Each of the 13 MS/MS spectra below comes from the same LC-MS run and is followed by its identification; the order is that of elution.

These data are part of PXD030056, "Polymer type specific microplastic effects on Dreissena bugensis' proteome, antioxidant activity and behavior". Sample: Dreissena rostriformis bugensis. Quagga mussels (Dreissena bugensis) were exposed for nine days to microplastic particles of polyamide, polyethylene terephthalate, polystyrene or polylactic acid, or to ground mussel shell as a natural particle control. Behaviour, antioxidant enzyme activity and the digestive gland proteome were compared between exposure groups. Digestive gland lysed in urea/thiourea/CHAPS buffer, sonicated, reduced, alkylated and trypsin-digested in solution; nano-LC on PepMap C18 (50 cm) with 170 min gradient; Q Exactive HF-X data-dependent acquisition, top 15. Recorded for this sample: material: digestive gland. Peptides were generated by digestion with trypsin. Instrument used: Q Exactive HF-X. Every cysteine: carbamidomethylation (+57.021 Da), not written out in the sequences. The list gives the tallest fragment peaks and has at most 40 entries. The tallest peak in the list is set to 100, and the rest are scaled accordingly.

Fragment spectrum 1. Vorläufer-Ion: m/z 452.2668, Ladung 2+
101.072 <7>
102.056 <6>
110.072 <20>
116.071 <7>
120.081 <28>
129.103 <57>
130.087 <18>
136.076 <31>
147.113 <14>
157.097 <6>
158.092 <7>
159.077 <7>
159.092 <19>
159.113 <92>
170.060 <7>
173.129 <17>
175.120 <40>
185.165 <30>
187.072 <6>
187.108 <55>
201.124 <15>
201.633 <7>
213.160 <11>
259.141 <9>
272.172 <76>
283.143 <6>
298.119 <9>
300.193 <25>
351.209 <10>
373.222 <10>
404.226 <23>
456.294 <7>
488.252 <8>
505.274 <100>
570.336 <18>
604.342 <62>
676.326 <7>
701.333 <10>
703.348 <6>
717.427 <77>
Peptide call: SVLVTGATR
Reliability: 0.99
Competing matches: none close
Modified residues: none
Neutral mass: 902.519 Da
What each peak is: 175.120 is y1 | 404.226 is y4 | 505.274 is y5 | 604.342 is y6 | 717.427 is y7 | 187.108 is b2 | 300.193 is b3 | 158.092 is y1-NH3 | 259.141 is y2-NH3 | 488.252 is y5-NH3 | 159.113 is a2 | 159.077 is internal-TG | 173.129 is internal-VT-CO | 185.165 is internal-VL-CO | 201.124 is internal-VT | 213.160 is internal-VL

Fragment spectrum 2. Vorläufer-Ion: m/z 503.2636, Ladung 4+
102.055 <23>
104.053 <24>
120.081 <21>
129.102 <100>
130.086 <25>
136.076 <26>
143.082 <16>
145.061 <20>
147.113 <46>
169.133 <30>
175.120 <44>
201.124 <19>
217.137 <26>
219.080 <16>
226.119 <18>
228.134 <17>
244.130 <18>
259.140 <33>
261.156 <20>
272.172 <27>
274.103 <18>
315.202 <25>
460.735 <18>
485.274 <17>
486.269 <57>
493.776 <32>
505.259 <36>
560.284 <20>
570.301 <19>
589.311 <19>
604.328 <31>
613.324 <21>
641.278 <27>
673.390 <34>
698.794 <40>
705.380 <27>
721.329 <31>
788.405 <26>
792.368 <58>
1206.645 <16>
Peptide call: IMGPNYKPGKKEDLYEK
Reliability: 0.90
Competing matches: none close
Modified residues: none
Neutral mass: 2009.025 Da
What each peak is: 147.113 is y1 | 1206.645 is y10 | 570.301 is y14^3 | 589.311 is y15^3 | 129.102 is y1-H2O | 130.086 is y1-NH3 | 217.137 is a2 | 102.055 is imm E | 104.053 is imm M | 136.076 is imm Y

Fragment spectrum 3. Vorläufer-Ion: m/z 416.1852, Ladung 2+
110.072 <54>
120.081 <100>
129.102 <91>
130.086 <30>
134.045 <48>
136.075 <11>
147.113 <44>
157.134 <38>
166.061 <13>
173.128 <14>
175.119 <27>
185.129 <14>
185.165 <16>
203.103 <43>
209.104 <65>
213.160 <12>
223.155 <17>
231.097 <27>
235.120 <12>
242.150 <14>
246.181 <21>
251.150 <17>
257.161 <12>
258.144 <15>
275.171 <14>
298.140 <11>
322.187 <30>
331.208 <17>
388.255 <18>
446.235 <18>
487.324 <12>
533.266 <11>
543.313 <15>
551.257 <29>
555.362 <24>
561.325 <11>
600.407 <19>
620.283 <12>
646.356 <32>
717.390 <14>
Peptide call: AHIGGDFD
Reliability: 0.90
Competing matches: none close
Modified residues: none
Neutral mass: 830.356 Da
What each peak is: 134.045 is y1 | 209.104 is b2 | 322.187 is b3 | 551.257 is b6 | 110.072 is imm H | 120.081 is imm F

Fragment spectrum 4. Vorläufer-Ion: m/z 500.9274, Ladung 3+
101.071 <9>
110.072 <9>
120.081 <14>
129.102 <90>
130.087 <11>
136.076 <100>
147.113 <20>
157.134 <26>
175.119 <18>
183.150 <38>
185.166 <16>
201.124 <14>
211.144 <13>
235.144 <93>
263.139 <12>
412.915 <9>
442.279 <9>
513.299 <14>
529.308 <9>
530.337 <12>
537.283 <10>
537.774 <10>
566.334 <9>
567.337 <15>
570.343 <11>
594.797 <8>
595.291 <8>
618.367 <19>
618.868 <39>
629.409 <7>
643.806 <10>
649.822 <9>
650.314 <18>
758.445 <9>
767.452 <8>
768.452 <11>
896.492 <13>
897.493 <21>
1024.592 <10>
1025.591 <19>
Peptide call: ALQDGEEEVKNIR
Reliability: 0.90
Competing matches: none close
Modified residues: none
Neutral mass: 1499.760 Da
What each peak is: 175.119 is y1 | 530.337 is y4 | 629.409 is y5 | 758.445 is y6 | 537.283 is y9^2 | 594.797 is y10^2 | 649.822 is y11-H2O^2 | 650.314 is y11-NH3^2 | 157.134 is a2 | 101.071 is imm Q

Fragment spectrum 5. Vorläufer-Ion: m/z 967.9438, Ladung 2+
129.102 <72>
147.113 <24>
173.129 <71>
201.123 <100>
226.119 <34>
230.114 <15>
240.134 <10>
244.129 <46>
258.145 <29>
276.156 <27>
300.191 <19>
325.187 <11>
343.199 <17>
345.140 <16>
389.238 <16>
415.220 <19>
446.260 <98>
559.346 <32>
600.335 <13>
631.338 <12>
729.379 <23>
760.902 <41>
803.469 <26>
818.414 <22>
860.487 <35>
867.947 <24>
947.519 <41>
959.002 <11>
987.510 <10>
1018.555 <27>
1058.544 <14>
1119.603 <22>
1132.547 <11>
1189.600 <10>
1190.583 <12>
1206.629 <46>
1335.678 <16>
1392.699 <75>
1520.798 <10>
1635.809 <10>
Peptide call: TQDASNEMADQIDQLQK
Reliability: 0.90
Competing matches: none close
Modified residues: none
Neutral mass: 1933.873 Da
What each peak is: 147.113 is y1 | 631.338 is y5 | 987.510 is y8 | 1058.544 is y9 | 1189.600 is y10 | 230.114 is b2 | 345.140 is b3 | 129.102 is y1-H2O | 258.145 is y2-NH3

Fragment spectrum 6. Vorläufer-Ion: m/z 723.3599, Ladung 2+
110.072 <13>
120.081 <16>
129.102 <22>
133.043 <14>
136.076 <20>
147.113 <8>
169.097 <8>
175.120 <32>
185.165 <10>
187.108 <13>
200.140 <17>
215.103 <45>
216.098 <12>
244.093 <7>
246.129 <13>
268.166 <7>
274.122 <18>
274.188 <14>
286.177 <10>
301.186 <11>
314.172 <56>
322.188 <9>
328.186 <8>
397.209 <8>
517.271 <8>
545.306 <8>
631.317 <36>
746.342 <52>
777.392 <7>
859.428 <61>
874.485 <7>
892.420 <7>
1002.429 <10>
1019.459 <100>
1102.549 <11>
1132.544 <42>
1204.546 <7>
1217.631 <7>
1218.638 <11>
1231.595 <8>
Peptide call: VDVLCIDNNEVR
Reliability: 0.99
Competing matches: none close
Modified residues: only the fixed ones
Neutral mass: 1444.705 Da
What each peak is: 175.120 is y1 | 274.188 is y2 | 517.271 is y4 | 631.317 is y5 | 746.342 is y6 | 859.428 is y7 | 1019.459 is y8 | 1132.544 is y9 | 215.103 is b2 | 314.172 is b3 | 1002.429 is y8-NH3 | 187.108 is a2 | 286.177 is a3 | 216.098 is internal-NE-CO | 244.093 is internal-NE | 246.129 is internal-LC-CO | 274.122 is internal-LC | 328.186 is internal-DVL | 133.043 is imm C(cam)

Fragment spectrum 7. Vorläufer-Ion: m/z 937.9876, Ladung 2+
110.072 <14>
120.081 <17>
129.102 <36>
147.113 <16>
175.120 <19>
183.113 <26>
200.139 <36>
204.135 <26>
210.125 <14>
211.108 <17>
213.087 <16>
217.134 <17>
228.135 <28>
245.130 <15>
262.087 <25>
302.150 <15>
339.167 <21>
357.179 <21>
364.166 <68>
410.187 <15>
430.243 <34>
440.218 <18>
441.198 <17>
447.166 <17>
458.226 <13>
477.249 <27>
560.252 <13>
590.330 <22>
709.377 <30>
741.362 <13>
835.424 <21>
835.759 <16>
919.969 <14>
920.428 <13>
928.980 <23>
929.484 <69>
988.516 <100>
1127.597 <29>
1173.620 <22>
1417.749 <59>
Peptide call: QVETPFGKPSDVLLCGK
Reliability: 0.99
Competing matches: none close
Modified residues: only the fixed ones
Neutral mass: 1873.961 Da
What each peak is: 147.113 is y1 | 204.135 is y2 | 364.166 is y3 | 477.249 is y4 | 590.330 is y5 | 988.516 is y9 | 1173.620 is y11 | 1417.749 is y13 | 709.377 is y13^2 | 228.135 is b2 | 357.179 is b3 | 458.226 is b4 | 129.102 is y1-H2O | 210.125 is b2-H2O | 211.108 is b2-NH3 | 339.167 is b3-H2O | 440.218 is b4-H2O | 441.198 is b4-NH3 | 741.362 is b7-H2O | 200.139 is a2 | 928.980 is prec-H2O^2 | 929.484 is prec-NH3^2 | 217.134 is internal-PF-CO | 245.130 is internal-PF | 302.150 is internal-PFG | 430.243 is internal-PFGK | 120.081 is imm F

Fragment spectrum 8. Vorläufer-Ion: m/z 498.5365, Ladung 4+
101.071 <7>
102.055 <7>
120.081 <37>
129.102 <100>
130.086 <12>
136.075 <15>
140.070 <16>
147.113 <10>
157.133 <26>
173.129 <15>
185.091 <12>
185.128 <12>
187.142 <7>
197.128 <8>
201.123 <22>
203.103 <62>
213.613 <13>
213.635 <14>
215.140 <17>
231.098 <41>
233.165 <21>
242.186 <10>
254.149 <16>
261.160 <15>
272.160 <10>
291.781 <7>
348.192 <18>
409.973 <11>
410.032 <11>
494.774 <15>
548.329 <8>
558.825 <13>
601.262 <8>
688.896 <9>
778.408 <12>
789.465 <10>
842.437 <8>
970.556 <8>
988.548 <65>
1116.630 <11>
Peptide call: TEIASIFLKPLTECLKK
Reliability: 0.90
Competing matches: none close
Modified residues: only the fixed ones
Neutral mass: 1990.117 Da
What each peak is: 147.113 is y1 | 548.329 is y4 | 778.408 is y6 | 988.548 is y8 | 494.774 is y8^2 | 1116.630 is y9 | 558.825 is y9^2 | 688.896 is y11^2 | 231.098 is b2 | 129.102 is y1-H2O | 130.086 is y1-NH3 | 970.556 is y8-H2O | 203.103 is a2 | 157.133 is internal-IA-CO | 173.129 is internal-SI-CO | 185.128 is internal-IA | 187.142 is internal-LT-CO | 197.128 is internal-LT-H2O | 201.123 is internal-SI | 215.140 is internal-LT | 233.165 is internal-IF-CO | 242.186 is internal-LK | 254.149 is internal-IAS-H2O | 261.160 is internal-IF | 272.160 is internal-IAS | 348.192 is internal-SIF | 601.262 is internal-PLTEC | 102.055 is imm E | 120.081 is imm F

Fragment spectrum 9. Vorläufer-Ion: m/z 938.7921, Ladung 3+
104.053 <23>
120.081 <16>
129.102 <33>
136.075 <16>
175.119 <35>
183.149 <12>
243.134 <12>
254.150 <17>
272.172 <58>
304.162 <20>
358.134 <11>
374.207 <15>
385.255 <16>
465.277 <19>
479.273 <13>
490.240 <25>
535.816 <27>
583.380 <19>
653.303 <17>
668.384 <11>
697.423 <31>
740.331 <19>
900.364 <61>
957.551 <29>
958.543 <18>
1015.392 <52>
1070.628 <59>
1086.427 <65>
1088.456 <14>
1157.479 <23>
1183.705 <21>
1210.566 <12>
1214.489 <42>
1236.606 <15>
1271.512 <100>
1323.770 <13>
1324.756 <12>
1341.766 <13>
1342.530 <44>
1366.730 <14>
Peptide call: KVIEINPYLLGTMAGGAADCSYWER
Reliability: 0.99
Competing matches: none close
Modified residues: only the fixed ones
Neutral mass: 2813.354 Da
What each peak is: 175.119 is y1 | 304.162 is y2 | 490.240 is y3 | 653.303 is y4 | 740.331 is y5 | 900.364 is y6 | 1015.392 is y7 | 1086.427 is y8 | 1157.479 is y9 | 1214.489 is y10 | 1271.512 is y11 | 1342.530 is y12 | 583.380 is b5 | 697.423 is b6 | 957.551 is b8 | 479.273 is b8^2 | 1070.628 is b9 | 535.816 is b9^2 | 1183.705 is b10 | 1341.766 is b12 | 1323.770 is b12-H2O | 1324.756 is b12-NH3 | 243.134 is internal-IE | 374.207 is internal-PYL | 104.053 is imm M | 136.075 is imm Y

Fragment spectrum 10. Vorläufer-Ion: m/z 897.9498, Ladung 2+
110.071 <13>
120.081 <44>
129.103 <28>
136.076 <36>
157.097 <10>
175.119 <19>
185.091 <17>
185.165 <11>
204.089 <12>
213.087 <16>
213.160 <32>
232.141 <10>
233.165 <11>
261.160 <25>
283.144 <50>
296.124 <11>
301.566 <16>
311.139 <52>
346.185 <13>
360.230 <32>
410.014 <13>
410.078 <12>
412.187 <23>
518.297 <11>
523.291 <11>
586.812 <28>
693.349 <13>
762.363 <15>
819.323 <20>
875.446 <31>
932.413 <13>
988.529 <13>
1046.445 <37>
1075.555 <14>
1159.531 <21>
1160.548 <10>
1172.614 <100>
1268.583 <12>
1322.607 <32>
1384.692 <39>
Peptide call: VLFIYININDEDNGR
Reliability: 0.99
Competing matches: none close
Modified residues: none
Neutral mass: 1793.885 Da
What each peak is: 175.119 is y1 | 232.141 is y2 | 346.185 is y3 | 819.323 is y7 | 932.413 is y8 | 1046.445 is y9 | 1159.531 is y10 | 1322.607 is y11 | 213.160 is b2 | 360.230 is b3 | 185.165 is a2 | 120.081 is imm F | 136.076 is imm Y

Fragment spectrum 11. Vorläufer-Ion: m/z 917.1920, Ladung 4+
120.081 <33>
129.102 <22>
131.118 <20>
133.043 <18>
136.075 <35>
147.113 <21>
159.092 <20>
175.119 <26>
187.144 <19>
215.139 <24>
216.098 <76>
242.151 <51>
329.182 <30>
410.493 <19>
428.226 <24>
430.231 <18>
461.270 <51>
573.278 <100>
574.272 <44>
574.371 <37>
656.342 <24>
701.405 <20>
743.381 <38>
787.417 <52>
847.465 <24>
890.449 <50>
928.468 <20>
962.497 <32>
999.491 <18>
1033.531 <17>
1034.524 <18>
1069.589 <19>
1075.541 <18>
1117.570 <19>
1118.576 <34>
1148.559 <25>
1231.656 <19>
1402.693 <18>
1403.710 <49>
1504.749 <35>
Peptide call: IQWLDLCNPPDVYKIDFPDSTDADCILTNVK
Reliability: 0.90
Competing matches: none close
Modified residues: only the fixed ones
Neutral mass: 3664.739 Da
What each peak is: 147.113 is y1 | 461.270 is y4 | 847.465 is y7 | 962.497 is y8 | 1033.531 is y9 | 1148.559 is y10 | 242.151 is b2 | 428.226 is b3 | 656.342 is b5 | 928.468 is b15^2 | 129.102 is y1-H2O | 329.182 is internal-LTN | 120.081 is imm F | 133.043 is imm C(cam) | 136.075 is imm Y | 159.092 is imm W

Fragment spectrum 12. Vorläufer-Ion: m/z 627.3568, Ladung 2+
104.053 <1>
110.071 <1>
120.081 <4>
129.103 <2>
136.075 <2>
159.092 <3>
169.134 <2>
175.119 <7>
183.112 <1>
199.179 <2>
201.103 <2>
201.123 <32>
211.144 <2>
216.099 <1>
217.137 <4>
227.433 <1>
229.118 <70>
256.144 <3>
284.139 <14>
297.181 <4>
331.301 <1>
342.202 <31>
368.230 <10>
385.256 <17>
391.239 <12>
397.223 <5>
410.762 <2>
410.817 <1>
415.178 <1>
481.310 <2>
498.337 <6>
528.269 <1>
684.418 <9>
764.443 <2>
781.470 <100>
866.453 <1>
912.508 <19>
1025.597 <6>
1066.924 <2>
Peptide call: DLLMPWIPIR
Reliability: 0.99
Competing matches: none close
Modified residues: none
Neutral mass: 1252.699 Da
What each peak is: 175.119 is y1 | 385.256 is y3 | 498.337 is y4 | 684.418 is y5 | 781.470 is y6 | 391.239 is y6^2 | 912.508 is y7 | 1025.597 is y8 | 229.118 is b2 | 342.202 is b3 | 368.230 is y3-NH3 | 481.310 is y4-NH3 | 764.443 is y6-NH3 | 201.123 is a2 | 211.144 is internal-IP | 256.144 is internal-PW-CO | 284.139 is internal-PW | 397.223 is internal-PWI | 415.178 is internal-MPW | 104.053 is imm M | 159.092 is imm W

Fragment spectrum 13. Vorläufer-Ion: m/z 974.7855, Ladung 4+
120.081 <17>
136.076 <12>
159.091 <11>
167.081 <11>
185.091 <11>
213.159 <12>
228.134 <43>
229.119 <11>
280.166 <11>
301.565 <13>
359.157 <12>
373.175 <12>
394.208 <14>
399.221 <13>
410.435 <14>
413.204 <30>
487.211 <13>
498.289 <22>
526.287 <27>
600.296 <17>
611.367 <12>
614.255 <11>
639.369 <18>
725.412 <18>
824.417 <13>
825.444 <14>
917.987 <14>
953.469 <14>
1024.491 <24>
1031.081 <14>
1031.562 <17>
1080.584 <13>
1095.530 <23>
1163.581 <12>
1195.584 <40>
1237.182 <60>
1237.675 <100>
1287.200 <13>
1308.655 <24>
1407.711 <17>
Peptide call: LNPSITVIGSDVQVPSEVIILNSIVLPNKELSGCYK
Reliability: 0.90
Competing matches: none close
Modified residues: only the fixed ones
Neutral mass: 3895.113 Da
What each peak is: 614.255 is y5 | 1195.584 is y10 | 1308.655 is y11 | 1407.711 is y12 | 917.987 is y16^2 | 1031.081 is y18^2 | 1237.182 is y22^2 | 228.134 is b2 | 725.412 is b7 | 394.208 is b4-H2O | 359.157 is internal-GSDV | 399.221 is internal-PSIT | 413.204 is internal-VPSE | 498.289 is internal-PSITV | 526.287 is internal-PSEVI | 639.369 is internal-PSEVII | 136.076 is imm Y | 1237.675 is y22^2+i